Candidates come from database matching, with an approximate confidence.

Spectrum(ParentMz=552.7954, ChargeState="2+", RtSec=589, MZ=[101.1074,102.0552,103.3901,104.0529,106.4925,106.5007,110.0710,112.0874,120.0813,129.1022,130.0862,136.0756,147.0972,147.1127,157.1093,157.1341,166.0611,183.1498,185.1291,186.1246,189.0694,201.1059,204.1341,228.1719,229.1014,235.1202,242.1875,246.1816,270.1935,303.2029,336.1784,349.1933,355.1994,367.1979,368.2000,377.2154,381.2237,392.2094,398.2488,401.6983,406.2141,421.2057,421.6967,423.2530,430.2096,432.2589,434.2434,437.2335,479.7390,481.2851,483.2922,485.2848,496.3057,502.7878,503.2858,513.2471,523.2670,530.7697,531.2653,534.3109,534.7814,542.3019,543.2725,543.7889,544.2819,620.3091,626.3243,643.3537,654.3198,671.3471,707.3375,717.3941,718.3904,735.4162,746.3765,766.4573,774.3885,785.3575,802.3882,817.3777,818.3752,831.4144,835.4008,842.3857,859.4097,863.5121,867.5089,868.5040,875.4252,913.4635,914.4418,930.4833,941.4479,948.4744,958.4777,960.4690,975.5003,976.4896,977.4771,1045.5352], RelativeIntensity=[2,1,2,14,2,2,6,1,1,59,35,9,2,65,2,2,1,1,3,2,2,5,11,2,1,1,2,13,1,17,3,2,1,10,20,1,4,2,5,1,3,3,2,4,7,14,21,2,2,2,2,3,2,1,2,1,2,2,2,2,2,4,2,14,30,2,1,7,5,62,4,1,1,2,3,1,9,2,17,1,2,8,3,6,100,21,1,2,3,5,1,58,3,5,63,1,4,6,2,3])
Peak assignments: 859.4097 -> b8, 147.1127 -> y1, 958.4777 -> b9, 671.3471 -> b6, 129.1022 -> y1-18, 930.4833 -> y9-18, 130.0862 -> y1-17, 544.2819 -> precursor-17^2, 434.2434 -> y4, 802.3882 -> b7, 303.2029 -> y3, 543.7889 -> precursor-18^2, 104.0529 -> immonium M, 246.1816 -> y2, 774.3885 -> a7, 831.4144 -> a8, 430.2096 -> b8^2, 643.3537 -> a6, 842.3857 -> b8-17, 654.3198 -> b6-17, 948.4744 -> y9, 398.2488 -> b3, 381.2237 -> b3-17, 707.3375 -> y7, 542.3019 -> b5, 336.1784 -> b6^2, 941.4479 -> b9-17, 485.2848 -> b4, 421.2057 -> b8-18^2, 835.4008 -> y8, 421.6967 -> b8-17^2, 818.3752 -> y8-17, 479.7390 -> b9^2, 785.3575 -> b7-17, 620.3091 -> y6, 228.1719 -> y2-18, 101.1074 -> immonium K, 189.0694 -> internal MG, 401.6983 -> b7^2, 102.0552 -> immonium E, 112.0874 -> immonium R-17, 817.3777 -> y8-18, 270.1935 -> b2
Best match: RLQSGEMGVK
Confidence: 0.99
Competing matches: none in contention
Molecular formula: C45H81N15O15S
Monoisotopic mass: 1103.5757 Da
Measured neutral mass: 1103.576 Da

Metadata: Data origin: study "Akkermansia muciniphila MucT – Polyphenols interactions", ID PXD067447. Species: Akkermansia muciniphila ATCC BAA-835. Sample details: strain: MucT (ATCC BAA-835); material: cells; medium: basal medium; treatment: vehicle control; time: 21 h. Proteolytic enzyme: trypsin. Instrument = Orbitrap Exploris 480; fragmentation = HCD.